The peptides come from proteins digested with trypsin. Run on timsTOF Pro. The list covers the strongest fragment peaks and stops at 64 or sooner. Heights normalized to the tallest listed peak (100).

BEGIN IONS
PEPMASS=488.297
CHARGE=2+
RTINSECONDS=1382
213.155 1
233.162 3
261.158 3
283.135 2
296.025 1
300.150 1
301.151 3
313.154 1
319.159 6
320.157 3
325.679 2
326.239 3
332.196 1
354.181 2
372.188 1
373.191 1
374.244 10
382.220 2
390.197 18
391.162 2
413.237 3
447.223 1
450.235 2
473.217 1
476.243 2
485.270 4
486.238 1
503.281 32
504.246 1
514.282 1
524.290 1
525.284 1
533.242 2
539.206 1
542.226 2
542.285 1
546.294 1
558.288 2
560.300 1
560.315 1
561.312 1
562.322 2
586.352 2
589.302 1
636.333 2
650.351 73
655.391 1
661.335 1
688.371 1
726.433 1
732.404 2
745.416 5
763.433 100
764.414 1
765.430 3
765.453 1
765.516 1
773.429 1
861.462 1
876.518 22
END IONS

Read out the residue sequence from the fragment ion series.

Precursor m/z 488.297 at 2+ works out to 974.579 Da neutral mass.

For the y series, read from the C-terminus and start from water plus a proton (19.018):
y? 319.159: +300.141 = maybe H + Y, or N + W; order not shown
y? 390.197: +71.038 = A
y? 503.281: +113.084 = L/I
y? 650.351: +147.070 = F
y? 763.433: +113.082 = L/I
y? 876.518: +113.085 = L/I
MH+ exceeds the last y ion by 99.07, corresponding to V

So far the sequence reads VLLFLA<300.141>, with masses in place of the unread parts. L = Leu or Ile.

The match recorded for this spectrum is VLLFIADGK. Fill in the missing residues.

The gap of 300.141 is DGK, calculated 300.143.
Calculated mass 974.580 Da; observed 974.579 Da.

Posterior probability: 0.99
Labelled peaks: y3+ 319.16; y4+ 390.20; y5+ 503.28; y6+ 650.35; y6++ 325.68; y7+ 763.43; y7++ 382.22; y8+ 876.52; b3+ 326.24; y3-H2O+ 301.15; y4-H2O+ 372.19; y5-H2O+ 485.27; y7-H2O+ 745.42; LF-CO internal 233.16; LF internal 261.16; FIA internal 332.20; LLF internal 374.24; FIAD internal 447.22